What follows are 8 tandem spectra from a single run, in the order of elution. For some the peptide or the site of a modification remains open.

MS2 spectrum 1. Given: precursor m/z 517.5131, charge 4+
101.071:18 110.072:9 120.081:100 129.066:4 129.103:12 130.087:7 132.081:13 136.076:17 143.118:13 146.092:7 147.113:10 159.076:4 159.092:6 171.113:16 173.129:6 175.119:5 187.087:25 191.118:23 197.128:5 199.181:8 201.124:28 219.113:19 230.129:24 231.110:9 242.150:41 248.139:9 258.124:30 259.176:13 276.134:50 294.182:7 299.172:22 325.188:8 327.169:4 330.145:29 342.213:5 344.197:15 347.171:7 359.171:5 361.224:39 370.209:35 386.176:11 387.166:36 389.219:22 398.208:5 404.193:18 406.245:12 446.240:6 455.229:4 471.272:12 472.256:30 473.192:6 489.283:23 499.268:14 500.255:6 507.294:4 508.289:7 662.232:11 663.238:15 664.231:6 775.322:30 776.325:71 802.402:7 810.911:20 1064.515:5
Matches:
1) FADIGNTVK[+57.0215]HQYEGGVFK (very weak, 35%)
2) none of these (moderate, 65%)
Assigned peaks:
101.071 18 Imm-Q
110.072 9 Imm-H
120.081 100 Imm-F
129.066 4 ?
129.103 12 y1-H2O
130.087 7 y1-NH3
132.081 13 ?
136.076 17 Imm-Y
143.118 13 ?
146.092 7 ?
147.113 10 y1
159.076 4 ?
159.092 6 ?
171.113 16 ?
173.129 6 ?
175.119 5 ?
187.087 25 ?
191.118 23 a2
197.128 5 y3^2
199.181 8 ?
201.124 28 ?
219.113 19 b2
230.129 24 ?
231.110 9 ?
242.150 41 ?
248.139 9 ?
258.124 30 ?
259.176 13 ?
276.134 50 ?
294.182 7 y2
299.172 22 ?
325.188 8 ?
327.169 4 ?
330.145 29 ?
342.213 5 ?
344.197 15 ?
347.171 7 ?
359.171 5 ?
361.224 39 ?
370.209 35 ?
386.176 11 ?
387.166 36 ?
389.219 22 ?
398.208 5 ?
404.193 18 ?
406.245 12 ?
446.240 6 ?
455.229 4 y8-H2O^2
471.272 12 ?
472.256 30 ?
473.192 6 ?
489.283 23 ?
499.268 14 ?
500.255 6 ?
507.294 4 y5
508.289 7 ?
662.232 11 ?
663.238 15 ?
664.231 6 ?
775.322 30 ?
776.325 71 ?
802.402 7 y14-NH3^2
810.911 20 y14^2
1064.515 5 y9

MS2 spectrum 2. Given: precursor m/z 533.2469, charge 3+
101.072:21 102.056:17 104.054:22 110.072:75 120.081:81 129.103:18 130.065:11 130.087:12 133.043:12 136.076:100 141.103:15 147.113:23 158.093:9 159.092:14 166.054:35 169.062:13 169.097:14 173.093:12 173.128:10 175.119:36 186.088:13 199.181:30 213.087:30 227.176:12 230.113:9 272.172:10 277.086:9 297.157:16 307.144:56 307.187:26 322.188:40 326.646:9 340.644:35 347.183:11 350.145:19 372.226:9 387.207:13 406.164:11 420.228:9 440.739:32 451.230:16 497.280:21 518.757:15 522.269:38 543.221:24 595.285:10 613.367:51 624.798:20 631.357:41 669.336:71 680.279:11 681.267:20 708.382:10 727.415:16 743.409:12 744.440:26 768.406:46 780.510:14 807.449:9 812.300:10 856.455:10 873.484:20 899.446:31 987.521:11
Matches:
1) QGYPDHMVFAEFR with an M+1 precursor (very strong, 99%)
Modifications: none | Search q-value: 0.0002
Assigned peaks:
101.072 21 a1
102.056 17 Imm-E
104.054 22 Imm-M
110.072 75 Imm-H
120.081 81 Imm-F
129.103 18 ?
130.065 11 ?
130.087 12 ?
133.043 12 ?
136.076 100 Imm-Y
141.103 15 ?
147.113 23 ?
158.093 9 a2
159.092 14 ?
166.054 35 ?
169.062 13 b2-NH3
169.097 14 ?
173.093 12 ?
173.128 10 ?
175.119 36 y1
186.088 13 b2
199.181 30 ?
213.087 30 int. PD
227.176 12 ?
230.113 9 ?
272.172 10 ?
277.086 9 ?
297.157 16 ?
307.144 56 ?
307.187 26 ?
322.188 40 y2
326.646 9 ?
340.644 35 b6-H2O^2
347.183 11 ?
350.145 19 int. PDH
372.226 9 ?
387.207 13 ?
406.164 11 b7-H2O^2
420.228 9 ?
440.739 32 ?
451.230 16 y3
497.280 21 ?
518.757 15 y8^2
522.269 38 y4
543.221 24 b5-H2O
595.285 10 ?
613.367 51 ?
624.798 20 y10^2
631.357 41 ?
669.336 71 y5
680.279 11 b6-H2O
681.267 20 b6-NH3
708.382 10 ?
727.415 16 ?
743.409 12 ?
744.440 26 ?
768.406 46 y6
780.510 14 ?
807.449 9 ?
812.300 10 b7-NH3
856.455 10 ?
873.484 20 ?
899.446 31 y7
987.521 11 ?

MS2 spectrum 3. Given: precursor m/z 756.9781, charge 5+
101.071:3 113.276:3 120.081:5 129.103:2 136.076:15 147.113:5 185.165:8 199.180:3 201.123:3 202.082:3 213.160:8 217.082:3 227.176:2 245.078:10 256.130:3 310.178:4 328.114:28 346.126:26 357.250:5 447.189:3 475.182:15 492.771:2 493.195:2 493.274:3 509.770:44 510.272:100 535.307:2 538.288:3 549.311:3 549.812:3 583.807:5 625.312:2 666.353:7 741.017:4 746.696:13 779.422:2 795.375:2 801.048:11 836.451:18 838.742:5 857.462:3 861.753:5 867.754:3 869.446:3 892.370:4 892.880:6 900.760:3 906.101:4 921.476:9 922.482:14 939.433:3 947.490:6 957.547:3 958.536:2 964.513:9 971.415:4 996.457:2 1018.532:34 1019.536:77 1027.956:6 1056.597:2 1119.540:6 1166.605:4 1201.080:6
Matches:
1) NNNSSGHVPHGPLTRPSEQLDYLSNVQGIQVEYK with an M+3 precursor (moderate, 80%)
2) NNNSSGHVPHGPLTRPSEQLDYLSN[+0.9840]VQGIQVEYK with an M+2 precursor (very weak, 10%)
Assigned peaks (best match):
101.071 3 Imm-Q
113.276 3 ?
120.081 5 ?
129.103 2 y1-H2O
136.076 15 Imm-Y
147.113 5 y1
185.165 8 ?
199.180 3 ?
201.123 3 ?
202.082 3 ?
213.160 8 ?
217.082 3 ?
227.176 2 ?
245.078 10 ?
256.130 3 ?
310.178 4 y2
328.114 28 ?
346.126 26 ?
357.250 5 ?
447.189 3 ?
475.182 15 ?
492.771 2 ?
493.195 2 ?
493.274 3 ?
509.770 44 ?
510.272 100 ?
535.307 2 ?
538.288 3 y4
549.311 3 ?
549.812 3 ?
583.807 5 ?
625.312 2 ?
666.353 7 y5
741.017 4 ?
746.696 13 b21^3
779.422 2 ?
795.375 2 ?
801.048 11 b22^3
836.451 18 y7
838.742 5 b23^3
857.462 3 ?
861.753 5 ?
867.754 3 b24^3
869.446 3 ?
892.370 4 ?
892.880 6 ?
900.760 3 ?
906.101 4 ?
921.476 9 ?
922.482 14 ?
939.433 3 ?
947.490 6 y8-NH3
957.547 3 ?
958.536 2 ?
964.513 9 y8
971.415 4 ?
996.457 2 ?
1018.532 34 ?
1019.536 77 ?
1027.956 6 ?
1056.597 2 ?
1119.540 6 b21^2
1166.605 4 ?
1201.080 6 b22^2

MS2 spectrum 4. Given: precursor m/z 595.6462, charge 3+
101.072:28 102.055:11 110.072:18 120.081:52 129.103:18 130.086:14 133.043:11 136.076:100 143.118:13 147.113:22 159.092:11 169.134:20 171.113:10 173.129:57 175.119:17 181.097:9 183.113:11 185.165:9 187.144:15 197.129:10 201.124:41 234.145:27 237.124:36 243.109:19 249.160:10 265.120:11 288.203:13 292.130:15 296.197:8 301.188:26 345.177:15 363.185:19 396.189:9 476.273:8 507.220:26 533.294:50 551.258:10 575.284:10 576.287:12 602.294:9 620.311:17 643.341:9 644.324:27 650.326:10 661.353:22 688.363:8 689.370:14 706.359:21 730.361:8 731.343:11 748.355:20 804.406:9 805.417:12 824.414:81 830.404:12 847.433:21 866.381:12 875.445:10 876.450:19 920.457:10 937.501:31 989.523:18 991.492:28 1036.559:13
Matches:
1) TYNQLQVLYQGIESK with an M+1 precursor (very strong, 99%)
Modifications: none | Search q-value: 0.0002 | Protein's organism: Gallus gallus
Assigned peaks:
101.072 28 Imm-Q
102.055 11 Imm-E
110.072 18 ?
120.081 52 ?
129.103 18 y1-H2O
130.086 14 y1-NH3
133.043 11 ?
136.076 100 Imm-Y
143.118 13 int. GI-CO
147.113 22 y1
159.092 11 ?
169.134 20 ?
171.113 10 int. GI
173.129 57 ?
175.119 17 ?
181.097 9 ?
183.113 11 ?
185.165 9 ?
187.144 15 ?
197.129 10 ?
201.124 41 ?
234.145 27 y2
237.124 36 a2
243.109 19 int. NQ
249.160 10 ?
265.120 11 b2
288.203 13 ?
292.130 15 int. YQ
296.197 8 ?
301.188 26 ?
345.177 15 y3-H2O
363.185 19 y3
396.189 9 ?
476.273 8 y4
507.220 26 b4
533.294 50 y5
551.258 10 ?
575.284 10 ?
576.287 12 ?
602.294 9 b5-H2O
620.311 17 b5
643.341 9 y6-H2O
644.324 27 y6-NH3
650.326 10 ?
661.353 22 y6
688.363 8 ?
689.370 14 ?
706.359 21 ?
730.361 8 b6-H2O
731.343 11 b6-NH3
748.355 20 b6
804.406 9 ?
805.417 12 ?
824.414 81 y7
830.404 12 b7-NH3
847.433 21 b7
866.381 12 ?
875.445 10 ?
876.450 19 ?
920.457 10 ?
937.501 31 y8
989.523 18 ?
991.492 28 ?
1036.559 13 y9

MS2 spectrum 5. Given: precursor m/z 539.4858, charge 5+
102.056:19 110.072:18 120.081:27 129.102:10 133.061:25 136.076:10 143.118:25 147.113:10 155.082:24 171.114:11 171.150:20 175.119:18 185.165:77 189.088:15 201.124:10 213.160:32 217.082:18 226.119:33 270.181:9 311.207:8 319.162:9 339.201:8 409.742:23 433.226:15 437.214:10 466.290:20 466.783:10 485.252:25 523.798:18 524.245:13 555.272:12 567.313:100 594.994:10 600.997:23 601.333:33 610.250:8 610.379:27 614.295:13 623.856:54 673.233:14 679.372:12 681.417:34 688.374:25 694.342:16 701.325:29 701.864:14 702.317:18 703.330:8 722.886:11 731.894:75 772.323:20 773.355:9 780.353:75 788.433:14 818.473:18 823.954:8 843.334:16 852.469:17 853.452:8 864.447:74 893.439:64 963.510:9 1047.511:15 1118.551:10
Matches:
1) AVEHLDDLPGALSELSDLHAHK[+57.0215]LR (weak, 50%)
2) AVEHLDDLPGALSELSDLHAH[+57.0215]KLR (very weak, 25%)
3) none of these (very weak, 25%)
Assigned peaks (best match):
102.056 19 Imm-E
110.072 18 Imm-H
120.081 27 ?
129.102 10 ?
133.061 25 ?
136.076 10 ?
143.118 25 a2
147.113 10 ?
155.082 24 int. PG
171.114 11 b2
171.150 20 ?
175.119 18 y1
185.165 77 ?
189.088 15 int. SE-CO
201.124 10 int. LS
213.160 32 ?
217.082 18 int. SE
226.119 33 int. PGA
270.181 9 ?
311.207 8 ?
319.162 9 ?
339.201 8 int. LPGA
409.742 23 y6^2
433.226 15 ?
437.214 10 b4
466.290 20 ?
466.783 10 ?
485.252 25 ?
523.798 18 y8^2
524.245 13 ?
555.272 12 ?
567.313 100 y9^2
594.994 10 ?
600.997 23 y16^3
601.333 33 y16^3+i
610.250 8 ?
610.379 27 y4
614.295 13 ?
623.856 54 y10^2
673.233 14 ?
679.372 12 y11-H2O^2
681.417 34 y5
688.374 25 y11^2
694.342 16 ?
701.325 29 ?
701.864 14 ?
702.317 18 ?
703.330 8 ?
722.886 11 y12-H2O^2
731.894 75 y12^2
772.323 20 ?
773.355 9 ?
780.353 75 b7
788.433 14 y13^2
818.473 18 y6
823.954 8 y14^2
843.334 16 ?
852.469 17 y15^2
853.452 8 ?
864.447 74 ?
893.439 64 b8
963.510 9 ?
1047.511 15 b10
1118.551 10 b11

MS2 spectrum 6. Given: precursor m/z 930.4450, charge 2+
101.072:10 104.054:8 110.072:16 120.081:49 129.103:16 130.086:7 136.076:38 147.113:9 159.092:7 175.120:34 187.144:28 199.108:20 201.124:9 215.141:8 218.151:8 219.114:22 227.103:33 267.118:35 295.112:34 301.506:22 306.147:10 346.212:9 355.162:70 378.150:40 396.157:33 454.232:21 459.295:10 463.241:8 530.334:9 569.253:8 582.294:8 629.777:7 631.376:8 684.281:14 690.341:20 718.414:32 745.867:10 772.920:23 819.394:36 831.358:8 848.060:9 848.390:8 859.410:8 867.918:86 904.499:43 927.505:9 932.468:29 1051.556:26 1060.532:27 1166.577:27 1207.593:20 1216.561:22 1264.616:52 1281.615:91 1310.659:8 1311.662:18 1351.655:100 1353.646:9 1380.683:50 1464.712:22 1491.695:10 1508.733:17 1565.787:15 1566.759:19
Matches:
1) YMTISGFQIEE[+57.0215]TIDR (weak, 50%)
2) YMTISGFQIEETID[+57.0215]R (very weak, 20%)
3) none of these (very weak, 30%)
Assigned peaks (best match):
101.072 10 Imm-Q
104.054 8 Imm-M
110.072 16 ?
120.081 49 Imm-F
129.103 16 ?
130.086 7 ?
136.076 38 Imm-Y
147.113 9 ?
159.092 7 ?
175.120 34 y1
187.144 28 ?
199.108 20 ?
201.124 9 ?
215.141 8 ?
218.151 8 ?
219.114 22 ?
227.103 33 ?
267.118 35 a2
295.112 34 b2
301.506 22 ?
306.147 10 ?
346.212 9 ?
355.162 70 ?
378.150 40 b3-H2O
396.157 33 b3
454.232 21 ?
459.295 10 ?
463.241 8 ?
530.334 9 ?
569.253 8 ?
582.294 8 ?
629.777 7 ?
631.376 8 ?
684.281 14 ?
690.341 20 y5
718.414 32 ?
745.867 10 ?
772.920 23 ?
819.394 36 y6
831.358 8 ?
848.060 9 ?
848.390 8 ?
859.410 8 ?
867.918 86 ?
904.499 43 ?
927.505 9 ?
932.468 29 y7
1051.556 26 ?
1060.532 27 y8
1166.577 27 ?
1207.593 20 y9
1216.561 22 ?
1264.616 52 y10
1281.615 91 ?
1310.659 8 ?
1311.662 18 ?
1351.655 100 y11
1353.646 9 ?
1380.683 50 ?
1464.712 22 y12
1491.695 10 ?
1508.733 17 ?
1565.787 15 y13
1566.759 19 ?

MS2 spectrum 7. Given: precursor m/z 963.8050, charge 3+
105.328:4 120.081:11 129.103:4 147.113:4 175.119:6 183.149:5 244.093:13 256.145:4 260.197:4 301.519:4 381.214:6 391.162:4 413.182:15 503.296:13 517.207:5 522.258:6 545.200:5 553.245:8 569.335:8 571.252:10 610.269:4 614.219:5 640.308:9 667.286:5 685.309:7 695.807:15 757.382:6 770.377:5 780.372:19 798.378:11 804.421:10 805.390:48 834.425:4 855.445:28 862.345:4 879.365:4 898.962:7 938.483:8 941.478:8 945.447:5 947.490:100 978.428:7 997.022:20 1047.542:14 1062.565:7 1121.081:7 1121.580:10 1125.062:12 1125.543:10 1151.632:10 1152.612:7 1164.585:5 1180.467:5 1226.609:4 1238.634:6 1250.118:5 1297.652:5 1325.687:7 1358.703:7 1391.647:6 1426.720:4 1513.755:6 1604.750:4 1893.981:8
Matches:
1) N[+0.9840]GAFGNSFTVPSPVSTSSPIHSVDGASLR (strong, 95%)
Modifications: deamidation on N1 | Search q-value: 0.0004
Assigned peaks:
105.328 4 ?
120.081 11 Imm-F
129.103 4 ?
147.113 4 ?
175.119 6 y1
183.149 5 ?
244.093 13 b3
256.145 4 ?
260.197 4 ?
301.519 4 ?
381.214 6 int. VPSP
391.162 4 b4
413.182 15 ?
503.296 13 y5
517.207 5 ?
522.258 6 ?
545.200 5 b6-NH3
553.245 8 ?
569.335 8 ?
571.252 10 ?
610.269 4 ?
614.219 5 ?
640.308 9 ?
667.286 5 ?
685.309 7 ?
695.807 15 ?
757.382 6 y15^2
770.377 5 ?
780.372 19 ?
798.378 11 ?
804.421 10 y8
805.390 48 ?
834.425 4 ?
855.445 28 y17^2
862.345 4 ?
879.365 4 b9-H2O
898.962 7 y18^2
938.483 8 y19-H2O^2
941.478 8 y9
945.447 5 ?
947.490 100 y19^2
978.428 7 b10-H2O
997.022 20 y20^2
1047.542 14 y21^2
1062.565 7 ?
1121.081 7 y22^2
1121.580 10 y22^2+i
1125.062 12 ?
1125.543 10 ?
1151.632 10 y11
1152.612 7 ?
1164.585 5 y23^2
1180.467 5 ?
1226.609 4 ?
1238.634 6 y12
1250.118 5 y25^2
1297.652 5 ?
1325.687 7 y13
1358.703 7 ?
1391.647 6 ?
1426.720 4 y14
1513.755 6 y15
1604.750 4 ?
1893.981 8 y19

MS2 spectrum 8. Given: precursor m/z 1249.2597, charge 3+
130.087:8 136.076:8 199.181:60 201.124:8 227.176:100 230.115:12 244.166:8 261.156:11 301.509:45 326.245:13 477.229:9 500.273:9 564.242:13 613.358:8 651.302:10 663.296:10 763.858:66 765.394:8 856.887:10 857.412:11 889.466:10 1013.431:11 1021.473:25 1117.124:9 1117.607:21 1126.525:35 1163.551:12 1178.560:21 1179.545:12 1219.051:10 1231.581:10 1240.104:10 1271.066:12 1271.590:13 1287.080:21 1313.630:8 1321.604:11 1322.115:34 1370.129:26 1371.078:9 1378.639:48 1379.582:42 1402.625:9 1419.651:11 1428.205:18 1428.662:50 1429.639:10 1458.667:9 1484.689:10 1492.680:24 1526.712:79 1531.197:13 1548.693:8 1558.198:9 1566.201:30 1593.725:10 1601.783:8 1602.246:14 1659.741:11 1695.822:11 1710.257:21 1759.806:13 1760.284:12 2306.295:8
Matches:
1) LLVTDAFEVN[+0.9840]TSQGNISNQWPGGHGLEDLSSSENK with an M+1 precursor (weak, 55%)
2) LLVTDAFEVNTSQ[+0.9840]GNISNQWPGGHGLEDLSSSENK with an M+1 precursor (very weak, 20%)
3) LLVTDAFEVNTSQGN[+0.9840]ISNQWPGGHGLEDLSSSENK with an M+1 precursor (very weak, 10%)
4) none of these (very weak, 15%)
Protein's organism: Gallus gallus
Assigned peaks (best match):
130.087 8 y1-NH3
136.076 8 ?
199.181 60 a2
201.124 8 int. VT
227.176 100 b2
230.115 12 y4-H2O^2
244.166 8 ?
261.156 11 y2
301.509 45 ?
326.245 13 b3
477.229 9 y4
500.273 9 ?
564.242 13 ?
613.358 8 b6
651.302 10 y6
663.296 10 ?
763.858 66 y15^2
765.394 8 ?
856.887 10 y16^2
857.412 11 ?
889.466 10 b8
1013.431 11 ?
1021.473 25 y19^2
1117.124 9 ?
1117.607 21 ?
1126.525 35 y21-NH3^2
1163.551 12 y22^2
1178.560 21 y11
1179.545 12 ?
1219.051 10 y23-NH3^2
1231.581 10 ?
1240.104 10 ?
1271.066 12 y24^2
1271.590 13 ?
1287.080 21 ?
1313.630 8 ?
1321.604 11 y25^2
1322.115 34 y25^2+i
1370.129 26 y26-H2O^2
1371.078 9 ?
1378.639 48 ?
1379.582 42 ?
1402.625 9 ?
1419.651 11 y27-H2O^2
1428.205 18 ?
1428.662 50 y27^2
1429.639 10 y14
1458.667 9 ?
1484.689 10 y28-NH3^2
1492.680 24 ?
1526.712 79 y15
1531.197 13 ?
1548.693 8 ?
1558.198 9 y29-NH3^2
1566.201 30 ?
1593.725 10 y30-NH3^2
1601.783 8 ?
1602.246 14 y30^2
1659.741 11 y31^2
1695.822 11 ?
1710.257 21 y32^2
1759.806 13 y33^2
1760.284 12 ?
2306.295 8 ?

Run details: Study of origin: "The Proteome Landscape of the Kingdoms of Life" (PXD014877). Sample conditions: organism: Gallus gallus; fraction: high-pH fraction 7. The protease here was trypsin. Instrument: Q Exactive, HCD.